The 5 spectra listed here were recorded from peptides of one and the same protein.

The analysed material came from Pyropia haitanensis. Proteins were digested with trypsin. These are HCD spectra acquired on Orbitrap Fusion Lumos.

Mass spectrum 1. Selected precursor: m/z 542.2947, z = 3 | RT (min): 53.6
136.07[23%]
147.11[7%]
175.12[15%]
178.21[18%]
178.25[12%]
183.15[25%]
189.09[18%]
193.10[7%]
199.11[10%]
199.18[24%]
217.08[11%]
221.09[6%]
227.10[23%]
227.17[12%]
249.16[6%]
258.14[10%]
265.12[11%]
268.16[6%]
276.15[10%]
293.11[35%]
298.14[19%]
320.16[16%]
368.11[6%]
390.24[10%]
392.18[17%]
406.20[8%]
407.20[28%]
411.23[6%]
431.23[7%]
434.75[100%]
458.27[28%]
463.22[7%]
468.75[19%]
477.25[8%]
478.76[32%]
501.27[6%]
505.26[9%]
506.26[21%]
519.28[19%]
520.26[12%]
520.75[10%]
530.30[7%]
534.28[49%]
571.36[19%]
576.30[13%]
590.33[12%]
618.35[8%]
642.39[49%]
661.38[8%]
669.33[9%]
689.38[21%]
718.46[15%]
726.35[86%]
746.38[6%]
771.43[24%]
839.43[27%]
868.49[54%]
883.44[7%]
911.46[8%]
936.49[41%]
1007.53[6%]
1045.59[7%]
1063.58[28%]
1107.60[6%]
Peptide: LLYEVAPIGYVMEK
Probability: 99%
Could also be: nothing close
Identified fragments:
ion	m/z
imm(Y)	136.07
y1+	147.11
a2+	199.18
b2+	227.17
y2-H2O+	258.14
internal VAP	268.16
y2+	276.15
internal GYV	320.16
b3+	390.24
internal YEV	392.18
y3+	407.20
internal PIGY	431.23
internal YEVA	463.22
y8++	468.75
b4-H2O+	501.27
y4+	506.26
b4+	519.28
b5+	618.35
y5+	669.33
b6+	689.38
y6+	726.35
y7+	839.43
y8+	936.49
y9+	1007.53

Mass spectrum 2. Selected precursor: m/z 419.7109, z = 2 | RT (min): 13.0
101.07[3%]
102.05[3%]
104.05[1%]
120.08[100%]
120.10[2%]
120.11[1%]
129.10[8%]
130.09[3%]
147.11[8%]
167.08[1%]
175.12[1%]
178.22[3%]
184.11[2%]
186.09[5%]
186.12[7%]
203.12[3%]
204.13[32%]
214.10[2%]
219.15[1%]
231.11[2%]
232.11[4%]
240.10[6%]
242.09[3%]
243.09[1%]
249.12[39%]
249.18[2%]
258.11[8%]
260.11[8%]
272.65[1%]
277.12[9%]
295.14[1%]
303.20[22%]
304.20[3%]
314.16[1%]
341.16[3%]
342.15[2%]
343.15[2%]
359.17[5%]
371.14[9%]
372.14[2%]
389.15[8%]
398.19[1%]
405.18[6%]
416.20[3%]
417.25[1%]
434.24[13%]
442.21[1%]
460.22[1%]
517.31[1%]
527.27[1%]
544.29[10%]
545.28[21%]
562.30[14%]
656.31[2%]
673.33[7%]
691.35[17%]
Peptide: FEQMVGK
Probability: 99%
Could also be: nothing close
Identified fragments:
ion	m/z
imm(Q)	101.07
imm(E)	102.05
imm(M)	104.05
imm(F)	120.08
y1-H2O+	129.10
y1-NH3+	130.09
y1+	147.11
y2-H2O+	186.12
y2+	204.13
internal QM-CO	232.11
internal EQ-H2O	240.10
a2+	249.12
internal EQ	258.11
internal QM	260.11
b2+	277.12
y3+	303.20
internal QMV	359.17
internal EQM-H2O	371.14
internal EQM	389.15
b3+	405.18
internal QMVG	416.20
y4+	434.24
y5-NH3+	545.28
y5+	562.30
y6-H2O+	673.33
y6+	691.35

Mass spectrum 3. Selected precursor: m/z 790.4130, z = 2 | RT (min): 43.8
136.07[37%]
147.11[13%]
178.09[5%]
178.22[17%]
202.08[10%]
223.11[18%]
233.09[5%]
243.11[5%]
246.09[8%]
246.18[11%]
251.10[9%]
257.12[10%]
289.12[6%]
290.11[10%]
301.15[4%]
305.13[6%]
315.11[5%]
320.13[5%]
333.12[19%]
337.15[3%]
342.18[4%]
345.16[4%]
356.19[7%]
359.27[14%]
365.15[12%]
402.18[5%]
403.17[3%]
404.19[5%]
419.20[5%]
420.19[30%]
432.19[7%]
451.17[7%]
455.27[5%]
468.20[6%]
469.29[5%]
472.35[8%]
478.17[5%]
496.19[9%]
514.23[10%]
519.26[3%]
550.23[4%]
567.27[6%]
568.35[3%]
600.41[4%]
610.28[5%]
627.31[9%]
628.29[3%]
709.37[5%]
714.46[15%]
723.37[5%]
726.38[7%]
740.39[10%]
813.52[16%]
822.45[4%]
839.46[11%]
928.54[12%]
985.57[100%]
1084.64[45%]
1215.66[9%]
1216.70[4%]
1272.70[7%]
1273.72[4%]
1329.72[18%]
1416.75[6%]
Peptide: YSGGMVGDVNQILVK
Probability: 99%
Could also be: nothing close
Identified fragments:
ion	m/z
imm(Y)	136.07
y1+	147.11
internal SGG	202.08
a2+	223.11
b2-H2O+	233.09
internal NQ	243.11
internal GGM	246.09
y2+	246.18
b2+	251.10
b3-H2O+	290.11
internal SGGM	333.12
internal VNQ	342.18
internal GGMV	345.16
internal NQI	356.19
y3+	359.27
b4+	365.15
y4+	472.35
b5-H2O+	478.17
b5+	496.19
y5+	600.41
y6+	714.46
y7+	813.52
y8+	928.54
y9+	985.57
y10+	1084.64
y11+	1215.66
y12+	1272.70
y13+	1329.72
y14+	1416.75

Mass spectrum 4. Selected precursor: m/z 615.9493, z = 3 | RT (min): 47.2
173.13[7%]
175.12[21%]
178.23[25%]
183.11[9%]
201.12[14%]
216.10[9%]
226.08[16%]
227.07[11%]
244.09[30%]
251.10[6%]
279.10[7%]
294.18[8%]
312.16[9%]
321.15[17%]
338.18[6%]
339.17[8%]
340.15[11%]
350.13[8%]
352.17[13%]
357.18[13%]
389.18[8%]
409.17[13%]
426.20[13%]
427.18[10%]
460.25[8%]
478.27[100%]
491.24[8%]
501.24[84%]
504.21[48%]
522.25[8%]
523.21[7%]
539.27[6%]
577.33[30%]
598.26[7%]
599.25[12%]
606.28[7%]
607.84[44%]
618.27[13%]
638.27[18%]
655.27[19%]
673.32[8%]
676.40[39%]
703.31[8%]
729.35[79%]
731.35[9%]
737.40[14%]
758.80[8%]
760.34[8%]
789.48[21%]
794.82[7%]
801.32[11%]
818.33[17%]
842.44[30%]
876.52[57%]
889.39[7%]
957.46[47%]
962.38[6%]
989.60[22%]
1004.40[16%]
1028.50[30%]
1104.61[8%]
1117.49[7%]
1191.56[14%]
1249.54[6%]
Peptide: AAEDNPGYADLIDYYR
Probability: 99%
Could also be: nothing close
Identified fragments:
ion	m/z
y1+	175.12
y2-NH3+	321.15
y2+	338.18
internal YAD	350.13
y3+	501.24
internal PGYAD	504.21
y4-H2O+	598.26
y4-NH3+	599.25
b7+	655.27
y11++	673.32
y5+	729.35
b8+	818.33
y6+	842.44
y7+	957.46
b10+	1004.40
y8+	1028.50
b11+	1117.49
y9+	1191.56
Likely also present: QDISIVVPSFK, charge 2, m/z 616.85; its peaks: b2+ 244.09, y2+ 294.18, b3+ 357.18, y4+ 478.27, y5+ 577.33, y6+ 676.40, y7+ 789.48, y8+ 876.52, y9+ 989.60

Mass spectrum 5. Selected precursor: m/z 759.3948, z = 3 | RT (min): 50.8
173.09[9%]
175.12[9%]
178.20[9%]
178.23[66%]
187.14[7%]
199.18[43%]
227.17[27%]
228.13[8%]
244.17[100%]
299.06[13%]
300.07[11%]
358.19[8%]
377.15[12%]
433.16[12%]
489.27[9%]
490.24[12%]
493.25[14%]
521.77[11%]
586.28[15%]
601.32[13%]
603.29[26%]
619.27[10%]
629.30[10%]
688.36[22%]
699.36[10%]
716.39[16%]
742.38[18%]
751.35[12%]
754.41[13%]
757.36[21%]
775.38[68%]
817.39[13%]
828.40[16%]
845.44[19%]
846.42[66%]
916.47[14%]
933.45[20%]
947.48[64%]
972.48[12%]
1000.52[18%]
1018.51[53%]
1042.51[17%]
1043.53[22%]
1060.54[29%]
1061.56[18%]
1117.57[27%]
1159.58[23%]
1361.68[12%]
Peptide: IIFDNLEASGVVATASSEEVPK
Probability: 99%
Could also be: nothing close
Identified fragments:
ion	m/z
internal AT	173.09
a2+	199.18
b2+	227.17
internal NL	228.13
y2+	244.17
internal SSEE	433.16
b4+	489.27
b5-NH3+	586.28
y5+	601.32
y6+	688.36
b6-NH3+	699.36
b6+	716.39
y7+	775.38
b7-NH3+	828.40
b7+	845.44
y8+	846.42
b8+	916.47
y9+	947.48
y10+	1018.51
b10-H2O+	1042.51
b10+	1060.54
y11+	1117.57
b11+	1159.58

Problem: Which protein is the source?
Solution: Uncharacterized protein (I4F81_012594, A0ACC3CJY5, Pyropia yezoensis).

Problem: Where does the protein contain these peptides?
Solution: IIFDNLEASGVVATASSEEVPK (117-138), AAEDNPGYADLIDYYR (249-264), YSGGMVGDVNQILVK (272-286), LLYEVAPIGYVMEK (305-318), FEQMVGK (355-361).

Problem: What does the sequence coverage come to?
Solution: Covered: 74 of 373 residues = 20%.